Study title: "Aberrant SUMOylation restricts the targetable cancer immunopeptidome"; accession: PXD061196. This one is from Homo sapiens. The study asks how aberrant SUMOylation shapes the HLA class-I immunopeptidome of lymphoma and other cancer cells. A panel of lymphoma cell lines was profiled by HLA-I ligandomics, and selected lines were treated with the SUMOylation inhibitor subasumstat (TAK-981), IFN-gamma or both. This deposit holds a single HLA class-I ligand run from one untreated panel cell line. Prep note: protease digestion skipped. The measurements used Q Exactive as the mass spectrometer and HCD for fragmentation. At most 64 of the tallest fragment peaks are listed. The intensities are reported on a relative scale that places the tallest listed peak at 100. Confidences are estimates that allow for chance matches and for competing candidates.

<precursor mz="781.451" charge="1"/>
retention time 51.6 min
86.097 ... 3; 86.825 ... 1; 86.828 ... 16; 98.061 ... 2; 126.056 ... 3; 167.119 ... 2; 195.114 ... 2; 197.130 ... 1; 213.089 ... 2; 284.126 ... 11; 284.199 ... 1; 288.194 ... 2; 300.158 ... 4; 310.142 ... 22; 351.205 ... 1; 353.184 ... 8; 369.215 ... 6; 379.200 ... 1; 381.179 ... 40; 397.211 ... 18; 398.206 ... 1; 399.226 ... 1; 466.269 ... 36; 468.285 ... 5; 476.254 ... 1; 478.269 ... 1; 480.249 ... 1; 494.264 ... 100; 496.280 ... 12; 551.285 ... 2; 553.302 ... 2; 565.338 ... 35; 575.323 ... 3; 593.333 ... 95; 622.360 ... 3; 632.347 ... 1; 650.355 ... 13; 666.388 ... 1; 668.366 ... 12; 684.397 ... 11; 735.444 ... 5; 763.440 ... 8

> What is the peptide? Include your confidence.
PPDALVGL (prob. 99%)

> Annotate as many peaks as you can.
y3	288.194
y7	684.397
b2	195.114
b3	310.142
b4	381.179
b5	494.264
b6	593.333
b7	650.355
y7-H2O	666.388
b5-H2O	476.254
b6-H2O	575.323
b7-H2O	632.347
a2	167.119
a4	353.184
a5	466.269
a6	565.338
a7	622.360
prec-H2O	763.440
int(PD)	213.089
int(PDA)	284.126
int(ALV)	284.199
int(DAL)	300.158
int(PDAL)	397.211
int(DALV)	399.226
int(PDALV)	496.280
int(PDALVG)	553.302
imm. L/I	86.097

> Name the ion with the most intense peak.
Ion: b5. m/z: 494.264. Corresponds to the first 5 residues (PPDAL), charge 1+.

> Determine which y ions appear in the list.
y3 and y7.

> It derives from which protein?
Protein transport protein Sec23B (SEC23B, Q15437), residues 159 to 166.